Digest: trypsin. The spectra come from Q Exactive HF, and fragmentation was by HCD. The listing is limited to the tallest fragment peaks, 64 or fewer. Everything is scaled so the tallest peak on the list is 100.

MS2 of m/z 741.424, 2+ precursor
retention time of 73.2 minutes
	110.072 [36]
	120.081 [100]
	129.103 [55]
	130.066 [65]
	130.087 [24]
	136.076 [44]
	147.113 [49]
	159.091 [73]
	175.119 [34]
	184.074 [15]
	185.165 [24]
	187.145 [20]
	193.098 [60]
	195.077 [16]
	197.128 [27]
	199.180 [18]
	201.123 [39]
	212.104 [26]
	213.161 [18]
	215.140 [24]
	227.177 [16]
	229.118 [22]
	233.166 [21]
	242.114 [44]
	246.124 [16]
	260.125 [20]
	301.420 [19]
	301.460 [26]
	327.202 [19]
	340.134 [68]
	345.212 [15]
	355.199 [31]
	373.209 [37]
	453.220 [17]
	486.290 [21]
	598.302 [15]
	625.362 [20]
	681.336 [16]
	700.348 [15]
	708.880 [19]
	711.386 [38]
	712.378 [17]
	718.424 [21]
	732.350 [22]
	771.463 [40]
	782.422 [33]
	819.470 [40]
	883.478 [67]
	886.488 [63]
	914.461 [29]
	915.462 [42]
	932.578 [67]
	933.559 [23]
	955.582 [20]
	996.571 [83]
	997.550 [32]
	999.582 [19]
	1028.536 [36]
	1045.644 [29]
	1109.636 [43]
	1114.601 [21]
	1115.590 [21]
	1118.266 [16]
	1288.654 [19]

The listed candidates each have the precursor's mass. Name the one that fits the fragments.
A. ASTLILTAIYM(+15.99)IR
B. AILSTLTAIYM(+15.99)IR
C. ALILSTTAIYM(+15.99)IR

A fits best. Matched ions (b and y): 11 for A, 8 for B and 6 for C.

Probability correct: 99%
Peak assignments:
m/z 175.119: y1
m/z 598.302: y4
m/z 711.386: y5
m/z 782.422: y6
m/z 883.478: y7
m/z 996.571: y8
m/z 1109.636: y9
m/z 260.125: b3
m/z 373.209: b4
m/z 486.290: b5
m/z 771.463: b8
m/z 718.424: y6-CH4SO
m/z 819.470: y7-CH4SO
m/z 1045.644: y9-CH4SO
m/z 242.114: b3-H2O
m/z 355.199: b4-H2O
m/z 345.212: a4
m/z 136.076: immonium Y